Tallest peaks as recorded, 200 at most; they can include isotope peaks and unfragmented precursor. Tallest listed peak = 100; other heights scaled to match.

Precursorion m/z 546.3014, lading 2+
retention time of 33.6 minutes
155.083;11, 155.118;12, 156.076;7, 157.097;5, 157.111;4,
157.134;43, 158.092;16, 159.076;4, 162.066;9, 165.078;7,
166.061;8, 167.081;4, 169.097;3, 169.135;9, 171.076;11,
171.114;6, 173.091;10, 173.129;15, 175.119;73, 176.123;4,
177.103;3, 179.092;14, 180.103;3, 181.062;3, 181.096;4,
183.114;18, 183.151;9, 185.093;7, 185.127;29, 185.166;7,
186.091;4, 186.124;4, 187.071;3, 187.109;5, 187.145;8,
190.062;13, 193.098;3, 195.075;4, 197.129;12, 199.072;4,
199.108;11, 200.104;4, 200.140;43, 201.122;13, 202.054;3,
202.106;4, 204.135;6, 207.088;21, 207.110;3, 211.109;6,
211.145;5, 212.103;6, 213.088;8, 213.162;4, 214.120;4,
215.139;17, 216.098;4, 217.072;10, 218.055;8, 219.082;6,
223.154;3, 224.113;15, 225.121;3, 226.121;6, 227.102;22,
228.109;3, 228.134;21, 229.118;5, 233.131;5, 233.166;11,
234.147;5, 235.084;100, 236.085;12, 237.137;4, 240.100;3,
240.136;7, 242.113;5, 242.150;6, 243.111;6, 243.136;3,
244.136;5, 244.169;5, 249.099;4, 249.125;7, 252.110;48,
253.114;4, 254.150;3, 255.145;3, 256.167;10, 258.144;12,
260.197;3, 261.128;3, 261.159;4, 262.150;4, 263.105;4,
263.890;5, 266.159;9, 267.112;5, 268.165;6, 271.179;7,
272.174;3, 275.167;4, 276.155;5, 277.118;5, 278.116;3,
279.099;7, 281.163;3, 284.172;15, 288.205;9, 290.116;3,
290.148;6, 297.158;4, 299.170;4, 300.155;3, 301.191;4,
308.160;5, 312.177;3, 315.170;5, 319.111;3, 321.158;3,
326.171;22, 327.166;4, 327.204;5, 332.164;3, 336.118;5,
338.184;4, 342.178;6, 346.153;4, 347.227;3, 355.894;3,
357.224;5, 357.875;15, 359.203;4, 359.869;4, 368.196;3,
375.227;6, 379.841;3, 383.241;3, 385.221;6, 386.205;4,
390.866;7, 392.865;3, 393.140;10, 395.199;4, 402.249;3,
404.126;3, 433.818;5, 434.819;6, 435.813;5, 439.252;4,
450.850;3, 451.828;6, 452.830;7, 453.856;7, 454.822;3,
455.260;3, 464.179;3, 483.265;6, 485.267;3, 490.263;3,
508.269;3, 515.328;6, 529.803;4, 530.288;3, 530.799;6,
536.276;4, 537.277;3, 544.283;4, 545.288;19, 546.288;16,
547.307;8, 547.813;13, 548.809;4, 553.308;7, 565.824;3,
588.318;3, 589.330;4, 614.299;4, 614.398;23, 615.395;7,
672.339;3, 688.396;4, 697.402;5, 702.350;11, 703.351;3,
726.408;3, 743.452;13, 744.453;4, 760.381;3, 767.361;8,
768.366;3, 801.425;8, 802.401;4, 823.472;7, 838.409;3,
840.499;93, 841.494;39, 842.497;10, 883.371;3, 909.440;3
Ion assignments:
  175.12 y1
  288.21 y2
  402.25 y3
  515.33 y4
  614.40 y5
  743.45 y6
  840.50 y7
  252.11 b2
  158.09 y1-NH3
  271.18 y2-NH3
  385.22 y3-NH3
  726.41 y6-NH3
  823.47 y7-NH3
  235.08 b2-NH3
  672.34 b6-H2O
  224.11 a2
  308.16 internal PEV-H2O
  326.17 internal PEV
  327.20 internal VLN
  176.12 y1 isotope
  236.09 b2-NH3 isotope
  253.11 b2 isotope
  744.45 y6 isotope
Possible peptides: {"NHPEVLNIR": "99%"}
Calculated monoisotopic mass: 1090.5883 Da
Precursor mass error: -0.1 ppm
Source protein: Disintegrin and metalloproteinase domain-containing protein 12 (ADAM12, O43184)
Position in protein: 63-71

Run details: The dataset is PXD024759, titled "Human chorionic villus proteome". Sample species: Homo sapiens. Conditions of this sample: material: chorionic villus. Proteolytic enzyme: trypsin. Data acquired on Q Exactive.